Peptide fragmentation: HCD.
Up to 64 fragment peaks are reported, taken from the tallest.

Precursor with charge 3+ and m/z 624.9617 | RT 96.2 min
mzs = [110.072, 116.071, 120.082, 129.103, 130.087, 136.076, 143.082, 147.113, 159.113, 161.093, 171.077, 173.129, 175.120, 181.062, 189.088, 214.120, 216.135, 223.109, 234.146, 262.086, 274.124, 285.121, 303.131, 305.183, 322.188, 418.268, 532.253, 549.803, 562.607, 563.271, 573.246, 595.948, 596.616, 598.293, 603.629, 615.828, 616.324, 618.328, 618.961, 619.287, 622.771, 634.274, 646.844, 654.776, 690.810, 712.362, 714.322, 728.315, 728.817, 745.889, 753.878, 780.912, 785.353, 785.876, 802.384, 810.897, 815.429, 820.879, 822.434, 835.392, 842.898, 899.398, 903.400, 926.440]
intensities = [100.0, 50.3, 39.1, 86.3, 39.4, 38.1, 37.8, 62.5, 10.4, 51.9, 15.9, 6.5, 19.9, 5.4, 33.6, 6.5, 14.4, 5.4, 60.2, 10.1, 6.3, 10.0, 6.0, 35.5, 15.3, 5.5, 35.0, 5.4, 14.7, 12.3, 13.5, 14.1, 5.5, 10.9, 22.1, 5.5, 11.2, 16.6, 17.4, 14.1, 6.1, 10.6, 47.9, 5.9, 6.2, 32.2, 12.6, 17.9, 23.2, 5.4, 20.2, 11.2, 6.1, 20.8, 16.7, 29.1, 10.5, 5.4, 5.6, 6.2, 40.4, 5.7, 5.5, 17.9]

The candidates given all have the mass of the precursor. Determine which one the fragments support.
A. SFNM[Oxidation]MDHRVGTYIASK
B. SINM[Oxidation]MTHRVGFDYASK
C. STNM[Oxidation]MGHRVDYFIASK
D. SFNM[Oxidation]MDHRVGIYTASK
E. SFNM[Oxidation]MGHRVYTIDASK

C, sequence STNM[Oxidation]MGHRVDYFIASK.

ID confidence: 90%
Next best: STNMM[Oxidation]GHRVDYFIASK - 5%
Peaks accounted for (first sequence): imm. H (110.072), imm. F (120.082), y1-H2O (129.103), y1-NH3 (130.087), imm. Y (136.076), y1 (147.113), a2 (161.093), b2-H2O (171.077), b2 (189.088), y2-H2O (216.135), y2 (234.146), int. NM[Oxidation] (262.086), b3-H2O (285.121), b3 (303.131), y3 (305.183), y4 (418.268), y9++ (549.803), b10++ (573.246), p-CH4SO+++ (603.629), y10++ (618.328), p-H2O+++ (618.961), p-NH3+++ (619.287), y11++ (646.844), b11++ (654.776), y12++ (712.362), b12++ (728.315), b12++ iso1 (728.817), y13-CH4SO++ (753.878), y13++ (785.876), y14++ (842.898)